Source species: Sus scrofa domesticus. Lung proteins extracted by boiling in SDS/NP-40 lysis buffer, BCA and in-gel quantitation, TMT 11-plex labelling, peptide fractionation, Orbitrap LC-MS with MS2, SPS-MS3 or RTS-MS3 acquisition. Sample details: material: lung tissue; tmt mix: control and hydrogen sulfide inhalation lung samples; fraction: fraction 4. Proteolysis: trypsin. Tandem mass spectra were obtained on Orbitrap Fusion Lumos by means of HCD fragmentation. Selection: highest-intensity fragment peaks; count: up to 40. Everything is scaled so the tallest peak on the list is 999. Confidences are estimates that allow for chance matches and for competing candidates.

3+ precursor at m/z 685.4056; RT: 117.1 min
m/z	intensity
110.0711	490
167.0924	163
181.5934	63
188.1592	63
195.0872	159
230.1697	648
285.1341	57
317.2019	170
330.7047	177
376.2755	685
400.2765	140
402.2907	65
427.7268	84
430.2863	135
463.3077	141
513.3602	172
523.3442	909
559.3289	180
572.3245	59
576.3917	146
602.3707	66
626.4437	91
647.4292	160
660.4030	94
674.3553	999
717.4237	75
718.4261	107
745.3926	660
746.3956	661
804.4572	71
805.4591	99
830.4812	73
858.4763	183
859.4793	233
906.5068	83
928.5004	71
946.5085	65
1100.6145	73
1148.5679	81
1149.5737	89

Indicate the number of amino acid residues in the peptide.
Peptide length = 17 residues.

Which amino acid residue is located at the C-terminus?
Lysine, written K.

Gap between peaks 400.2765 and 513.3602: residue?
The interval measures 113.0837 and matches leucine or isoleucine (L/I), residue mass 113.0841.

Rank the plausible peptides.
#1 [+229.1629]-AVLITGGDSGIGHALSK[+229.1629]	99%

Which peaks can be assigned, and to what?
y1	376.2755
y2	463.3077
y3	576.3917
y4	647.4292
b2	400.2765
b3	513.3602
b4	626.4437
b10	1100.6145
H immonium	110.0711
cleaved tag	230.1697
Looks chimeric with: [+229.1629]-SLEDALSSDTSGHFK[+229.1629], 3+, precursor 684.69. Ions: b2 430.2863, y2 523.3442, b3 559.3289, y3 660.4030, b4 674.3553, y4 717.4237, b5 745.3926, y5 804.4572, b6 858.4763